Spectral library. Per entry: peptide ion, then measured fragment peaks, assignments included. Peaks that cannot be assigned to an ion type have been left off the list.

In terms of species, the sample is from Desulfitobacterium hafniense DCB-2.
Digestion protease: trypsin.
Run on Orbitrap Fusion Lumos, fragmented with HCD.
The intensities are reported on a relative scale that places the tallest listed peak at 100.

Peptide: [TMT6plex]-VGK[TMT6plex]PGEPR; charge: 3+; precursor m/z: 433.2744
112.088 | 2 R-17 immonium;
155.083 | 2 internal PG;
157.110 | 2 y1-18;
158.094 | 6 y1-17;
175.121 | 34 y1;
230.173 | 34 cleaved tag;
254.164 | 4 y2-18;
255.148 | 20 y2-17;
272.175 | 100 y2;
284.127 | 5 internal PGE;
301.247 | 6 a1;
329.243 | 6 b1;
358.270 | 9 a2;
372.268 | 13 b3^2;
386.265 | 4 b2;
415.292 | 6 internal GK[TMT6plex];
449.306 | 9 b5^2;
485.294 | 4 y7^2;
513.828 | 21 b6^2;
538.268 | 3 y5-17;
555.295 | 8 y5
Certainty: confident